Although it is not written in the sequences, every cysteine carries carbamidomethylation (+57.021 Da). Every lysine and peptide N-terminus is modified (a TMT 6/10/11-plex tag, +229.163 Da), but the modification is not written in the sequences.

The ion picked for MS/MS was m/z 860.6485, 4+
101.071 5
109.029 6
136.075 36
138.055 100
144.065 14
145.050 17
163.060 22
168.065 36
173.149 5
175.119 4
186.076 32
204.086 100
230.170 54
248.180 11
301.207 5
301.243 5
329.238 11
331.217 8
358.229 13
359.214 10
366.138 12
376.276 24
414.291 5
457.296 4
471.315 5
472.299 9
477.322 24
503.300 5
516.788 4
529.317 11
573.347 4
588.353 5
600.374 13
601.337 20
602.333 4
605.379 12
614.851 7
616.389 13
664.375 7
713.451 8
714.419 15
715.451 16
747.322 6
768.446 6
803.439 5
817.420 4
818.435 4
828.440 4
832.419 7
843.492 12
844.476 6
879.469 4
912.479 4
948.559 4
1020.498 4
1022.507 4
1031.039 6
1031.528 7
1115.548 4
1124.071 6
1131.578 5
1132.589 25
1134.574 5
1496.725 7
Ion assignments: 376.276 y1, 477.322 y2, 605.379 y3, 768.446 y4, 1131.578 y7, 301.207 b1, 414.291 b2, 529.317 b3, 817.420 b6, 588.353 y3-NH3, 879.469 y5-H2O, 138.055 oxonium HexNAc fragment, 144.065 oxonium HexNAc fragment, 168.065 oxonium HexNAc-2H2O, 186.076 oxonium HexNAc-H2O, 204.086 oxonium HexNAc, 366.138 oxonium HexHexNAc, 1031.039 Y0 2+, 1132.589 Y1 2+, 101.071 imm(Q), 136.075 imm(Y), 230.170 intact tag
Possible peptides:
  ALDN(HexNAc2Hex6)SSLYAEYQTK | 0.90
Elemental formula: C138[13C]8H233N21[15N]2O70
Error: +1.7 ppm
Share of listed intensity explained: 61%
Stretches of unproven order: N4-S6, Y8-E10

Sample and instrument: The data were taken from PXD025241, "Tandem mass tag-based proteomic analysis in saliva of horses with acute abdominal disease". The sample analysed here came from Equus caballus. Experimental condition: material: saliva; mixed conditions: acute abdominal disease and healthy horses with pooled internal standard. Proteins were digested with trypsin. Analysis was carried out on Q Exactive Plus.